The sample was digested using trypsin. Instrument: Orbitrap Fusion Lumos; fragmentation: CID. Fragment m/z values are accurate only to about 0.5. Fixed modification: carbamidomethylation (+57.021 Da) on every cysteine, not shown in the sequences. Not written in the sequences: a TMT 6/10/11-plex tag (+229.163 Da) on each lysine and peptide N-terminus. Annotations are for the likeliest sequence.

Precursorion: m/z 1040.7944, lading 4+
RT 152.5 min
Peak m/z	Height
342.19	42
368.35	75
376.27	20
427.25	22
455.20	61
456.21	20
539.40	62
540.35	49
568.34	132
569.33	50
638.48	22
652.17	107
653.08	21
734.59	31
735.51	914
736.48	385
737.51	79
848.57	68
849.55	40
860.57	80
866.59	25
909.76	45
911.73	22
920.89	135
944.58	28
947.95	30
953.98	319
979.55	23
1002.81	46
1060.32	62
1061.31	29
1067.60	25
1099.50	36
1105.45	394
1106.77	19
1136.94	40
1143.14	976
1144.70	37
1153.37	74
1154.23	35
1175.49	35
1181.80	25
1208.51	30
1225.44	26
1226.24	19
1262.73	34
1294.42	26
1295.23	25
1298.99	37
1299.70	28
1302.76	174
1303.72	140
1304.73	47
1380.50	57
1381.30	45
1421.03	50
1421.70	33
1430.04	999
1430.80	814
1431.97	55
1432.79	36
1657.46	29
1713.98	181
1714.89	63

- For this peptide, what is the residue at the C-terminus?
  K, lysine.

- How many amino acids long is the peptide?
  It contains 30 residues.

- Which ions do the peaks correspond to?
  1430.04 = b21²⁺ | 735.51 = y4 | 736.48 = y4 iso1 | 1302.76 = y9 | 1303.72 = y9 iso1 | 652.17 = y9²⁺ | 368.35 = y4²⁺ | 848.57 = y5 | 1060.32 = b14²⁺ | 539.40 = y2 | 1380.50 = b20²⁺ | 1002.81 = b13²⁺ | 909.76 = b12²⁺ | 849.55 = y5 iso1 | 1175.49 = b8 | 944.58 = y6-NH3 | 1225.44 = b18²⁺ | 1181.80 = b17²⁺ | 979.55 = b6 | 638.48 = y3 | 376.27 = y1

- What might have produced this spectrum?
  LVYVCDPVLGDKWDGEGSM(ox)YVPEDLLPVYK 99%

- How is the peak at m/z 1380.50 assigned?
  m/z: 1380.50 | Ion: b20²⁺ | Description: the first 20 residues (LVYVCDPVLGDKWDGEGSMY), charge 2+

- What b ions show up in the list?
  b6, b8, b12, b13, b14, b17, b18, b20 and b21.

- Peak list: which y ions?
  y1, y2, y3, y4, y5 and y9.